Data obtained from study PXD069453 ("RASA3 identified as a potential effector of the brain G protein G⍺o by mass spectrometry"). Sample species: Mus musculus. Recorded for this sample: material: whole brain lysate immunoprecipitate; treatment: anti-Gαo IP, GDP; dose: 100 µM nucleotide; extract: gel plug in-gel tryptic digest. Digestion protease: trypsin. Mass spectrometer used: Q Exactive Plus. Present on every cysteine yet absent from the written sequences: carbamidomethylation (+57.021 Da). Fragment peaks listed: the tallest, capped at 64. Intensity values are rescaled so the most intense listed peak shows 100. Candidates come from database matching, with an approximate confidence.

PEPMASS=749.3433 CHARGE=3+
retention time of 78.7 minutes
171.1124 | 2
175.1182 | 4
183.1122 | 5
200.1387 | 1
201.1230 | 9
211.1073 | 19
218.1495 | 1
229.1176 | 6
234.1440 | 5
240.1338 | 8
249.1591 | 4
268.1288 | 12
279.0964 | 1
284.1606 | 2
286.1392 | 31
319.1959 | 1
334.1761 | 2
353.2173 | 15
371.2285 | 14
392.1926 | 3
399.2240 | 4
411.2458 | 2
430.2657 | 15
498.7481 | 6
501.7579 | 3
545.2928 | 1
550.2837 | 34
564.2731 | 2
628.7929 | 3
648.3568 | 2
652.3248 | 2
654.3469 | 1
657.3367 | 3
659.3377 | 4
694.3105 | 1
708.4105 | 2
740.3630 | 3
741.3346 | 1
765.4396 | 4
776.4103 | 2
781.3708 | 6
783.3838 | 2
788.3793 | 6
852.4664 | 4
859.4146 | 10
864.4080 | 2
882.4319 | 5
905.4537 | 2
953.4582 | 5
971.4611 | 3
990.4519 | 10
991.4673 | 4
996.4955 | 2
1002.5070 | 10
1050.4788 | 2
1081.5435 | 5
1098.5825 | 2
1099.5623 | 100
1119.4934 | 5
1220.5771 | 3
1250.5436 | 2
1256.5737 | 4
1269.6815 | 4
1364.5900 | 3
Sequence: KAVSMHEVNMEMAENDPVSK
Estimated probability: 0.99
Not ruled out: none
Mods: none; Molecular formula: C92H152N26O33S3; Calculated mass: 2245.0177 Da; Precursor error: -4.3 ppm; Intensity explained: 22%; Backbone bonds with an ion: 14 of 19; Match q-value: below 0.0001; Residues the ladder does not order: K1-A2, V3-H6, P17-V18
Labelled peaks: 183.1122 = b2-NH3, 200.1387 = b2, 234.1440 = y2, 284.1606 = internal PVS, 392.1926 = b7 2+, 430.2657 = y4, 498.7481 = b9 2+, 545.2928 = y5, 564.2731 = b10 2+, 628.7929 = b11 2+, 654.3469 = b6, 659.3377 = y6, 694.3105 = b12 2+, 783.3838 = b7, 788.3793 = y7, 859.4146 = y8, 990.4519 = y9, 996.4955 = b9, 1050.4788 = b19 2+, 1119.4934 = y10, 1250.5436 = y11, 1256.5737 = b11, 1364.5900 = y12